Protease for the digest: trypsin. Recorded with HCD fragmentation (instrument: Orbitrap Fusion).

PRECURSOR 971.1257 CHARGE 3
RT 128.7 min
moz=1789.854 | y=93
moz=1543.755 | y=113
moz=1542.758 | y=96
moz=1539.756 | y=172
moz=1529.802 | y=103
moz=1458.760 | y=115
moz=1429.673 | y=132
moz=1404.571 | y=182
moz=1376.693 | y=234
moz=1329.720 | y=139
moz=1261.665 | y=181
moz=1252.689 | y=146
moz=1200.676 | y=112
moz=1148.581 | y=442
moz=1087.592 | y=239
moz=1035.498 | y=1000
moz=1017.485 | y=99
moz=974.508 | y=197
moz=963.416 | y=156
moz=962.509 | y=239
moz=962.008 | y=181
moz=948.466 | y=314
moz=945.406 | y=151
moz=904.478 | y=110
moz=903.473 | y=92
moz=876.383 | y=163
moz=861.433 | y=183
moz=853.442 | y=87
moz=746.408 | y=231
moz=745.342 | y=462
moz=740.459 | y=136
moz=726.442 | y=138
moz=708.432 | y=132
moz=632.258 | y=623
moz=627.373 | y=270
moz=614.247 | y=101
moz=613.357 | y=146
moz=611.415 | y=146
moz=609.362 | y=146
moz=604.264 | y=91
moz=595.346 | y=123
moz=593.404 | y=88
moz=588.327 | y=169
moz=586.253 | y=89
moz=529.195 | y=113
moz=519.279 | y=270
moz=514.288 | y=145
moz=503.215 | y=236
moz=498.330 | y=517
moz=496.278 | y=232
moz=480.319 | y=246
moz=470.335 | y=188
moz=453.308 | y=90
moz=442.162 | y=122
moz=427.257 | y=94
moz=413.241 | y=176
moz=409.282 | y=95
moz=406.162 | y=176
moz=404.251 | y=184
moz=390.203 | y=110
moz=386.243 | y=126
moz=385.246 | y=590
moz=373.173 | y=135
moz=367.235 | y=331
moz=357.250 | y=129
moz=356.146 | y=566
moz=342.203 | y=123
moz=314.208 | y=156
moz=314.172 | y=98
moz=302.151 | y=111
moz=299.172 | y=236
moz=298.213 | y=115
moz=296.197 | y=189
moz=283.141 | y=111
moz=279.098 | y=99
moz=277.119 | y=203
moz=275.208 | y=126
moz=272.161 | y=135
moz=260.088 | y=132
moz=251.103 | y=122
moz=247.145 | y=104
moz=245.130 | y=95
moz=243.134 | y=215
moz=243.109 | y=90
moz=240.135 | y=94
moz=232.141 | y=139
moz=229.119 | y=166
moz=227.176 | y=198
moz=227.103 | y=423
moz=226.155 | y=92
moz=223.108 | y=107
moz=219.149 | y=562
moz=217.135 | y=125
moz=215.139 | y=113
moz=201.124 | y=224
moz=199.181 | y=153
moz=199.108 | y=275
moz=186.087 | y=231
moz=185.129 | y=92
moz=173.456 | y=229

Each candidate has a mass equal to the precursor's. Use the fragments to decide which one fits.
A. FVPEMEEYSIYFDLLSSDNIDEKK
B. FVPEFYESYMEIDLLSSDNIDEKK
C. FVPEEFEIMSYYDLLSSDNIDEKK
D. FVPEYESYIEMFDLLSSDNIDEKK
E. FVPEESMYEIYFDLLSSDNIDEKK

C; FVPEEFEIMSYYDLLSSDNIDEKK. b and y ions matched: 11 for A, 11 for B, 14 for C, 11 for D and 11 for E.

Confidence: 99%
Interpreted peaks: 1035.50 is y(9); 632.26 is internal PEEFE; 356.15 is internal PEE; 219.15 is a(2); 745.34 is internal PEEFEI; 1148.58 is y(10); 948.47 is y(8); 519.28 is y(4); 503.22 is internal PEEF; 1376.69 is y(12); 746.41 is y(6); 296.20 is internal LLS-H2O; 404.25 is y(3); 861.43 is y(7); 1261.67 is y(11); 406.16 is internal EEF; 1539.76 is y(13); 314.21 is internal LLS; 373.17 is internal DEK; 275.21 is y(2); 386.24 is y(3)-H2O; 342.20 is internal DLL; 442.16 is internal YYD; 529.20 is internal SYYD; 390.20 is internal FEI; 247.15 is b(2); 1017.49 is y(17)^2; 1789.85 is y(15)